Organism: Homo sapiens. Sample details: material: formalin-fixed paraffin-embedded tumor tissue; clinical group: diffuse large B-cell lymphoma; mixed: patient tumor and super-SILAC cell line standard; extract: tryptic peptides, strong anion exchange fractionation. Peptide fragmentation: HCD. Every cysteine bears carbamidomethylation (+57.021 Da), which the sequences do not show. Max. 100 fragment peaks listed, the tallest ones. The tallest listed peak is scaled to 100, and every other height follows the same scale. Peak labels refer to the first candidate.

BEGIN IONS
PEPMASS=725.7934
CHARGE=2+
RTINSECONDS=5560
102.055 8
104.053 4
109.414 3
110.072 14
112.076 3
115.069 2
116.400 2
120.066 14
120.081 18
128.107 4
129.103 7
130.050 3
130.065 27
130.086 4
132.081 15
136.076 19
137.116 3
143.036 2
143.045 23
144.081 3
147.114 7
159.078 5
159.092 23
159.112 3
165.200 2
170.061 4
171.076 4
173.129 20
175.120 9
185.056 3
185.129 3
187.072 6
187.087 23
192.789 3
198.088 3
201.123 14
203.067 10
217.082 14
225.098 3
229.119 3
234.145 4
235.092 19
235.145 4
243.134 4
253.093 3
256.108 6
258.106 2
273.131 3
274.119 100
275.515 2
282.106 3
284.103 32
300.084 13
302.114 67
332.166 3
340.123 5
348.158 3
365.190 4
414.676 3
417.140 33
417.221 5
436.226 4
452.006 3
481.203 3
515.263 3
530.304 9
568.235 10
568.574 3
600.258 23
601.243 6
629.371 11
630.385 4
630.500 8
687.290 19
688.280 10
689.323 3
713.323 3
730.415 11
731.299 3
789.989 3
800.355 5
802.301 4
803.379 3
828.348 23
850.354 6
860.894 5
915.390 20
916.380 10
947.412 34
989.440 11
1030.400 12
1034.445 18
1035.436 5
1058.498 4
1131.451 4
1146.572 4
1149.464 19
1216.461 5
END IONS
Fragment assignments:
  120.066 y1
  235.092 y2
  600.258 y5
  687.290 y6
  850.354 y7
  947.412 y8
  1034.445 y9
  1149.464 y10
  302.114 b2
  417.140 b3
  102.055 y1-H2O
  217.082 y2-H2O
  1131.451 y10-H2O
  284.103 b2-H2O
  274.119 a2
  185.056 internal DS-H2O
  201.123 internal DL-CO
  203.067 internal DS
  225.098 internal SH
  229.119 internal DL
  253.093 internal HD
  340.123 internal SHD
  481.203 internal HDLD
  713.323 internal PYSHDL
  110.072 imm. H
  136.076 imm. Y
  159.092 imm. W
Rank 1: DWDSPYSHDLDT (prob. 0.99)
Calculated mass: 1449.5685 Da
Bond coverage: 8 of 11
Observed mass: 1449.572 Da